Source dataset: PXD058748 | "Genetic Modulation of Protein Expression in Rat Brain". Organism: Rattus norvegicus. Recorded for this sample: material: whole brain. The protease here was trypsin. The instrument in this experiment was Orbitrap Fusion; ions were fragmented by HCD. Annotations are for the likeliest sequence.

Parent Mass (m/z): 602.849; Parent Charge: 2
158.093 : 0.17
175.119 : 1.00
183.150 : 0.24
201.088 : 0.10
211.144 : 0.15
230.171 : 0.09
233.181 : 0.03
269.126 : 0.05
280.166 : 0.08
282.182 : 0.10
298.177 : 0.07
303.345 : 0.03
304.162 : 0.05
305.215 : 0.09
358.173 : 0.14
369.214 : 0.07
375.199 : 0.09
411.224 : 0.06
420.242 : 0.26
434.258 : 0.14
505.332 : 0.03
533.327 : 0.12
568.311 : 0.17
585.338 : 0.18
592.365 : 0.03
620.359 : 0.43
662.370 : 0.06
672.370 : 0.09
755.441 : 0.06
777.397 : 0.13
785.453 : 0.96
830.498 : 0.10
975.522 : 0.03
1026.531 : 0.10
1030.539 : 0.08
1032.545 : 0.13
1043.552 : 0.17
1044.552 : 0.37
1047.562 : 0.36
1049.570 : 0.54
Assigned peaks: 175.119 is y1 +R; 304.162 is y2 +E; 375.199 is y3 +A; 585.338 is y5 +PI; 672.370 is y6 +S; 785.453 is y7 +L; 420.242 is b1 +(tmtpro)-D; 533.327 is b2 +L; 620.359 is b3 +S; 830.498 is b5 +PI; 158.093 is y1-NH3; 358.173 is y3-NH3; 568.311 is y5-NH3; 505.332 is a2; 592.365 is a3; 183.150 is PI-CO internal; 201.088 is AE internal; 211.144 is PI internal; 280.166 is LSP-H2O internal; 282.182 is PIA internal; 298.177 is LSP internal; 369.214 is SPIA internal; 411.224 is PIAE internal; 305.215 is cleaved tag
Call: (tmtpro)-DLSPIAER - firm
Mods: a TMTpro tag on the N-terminus
Chemical formula: C46[13C]7H90N12[15N]2O17
Monoisotopic mass: 1203.6784 Da
Share of listed intensity explained: 67%
Source protein: Voltage-gated potassium channel subunit beta-1 (Kcnab1, P63144)
Position in protein: 325-332
Measured neutral mass: 1203.683 Da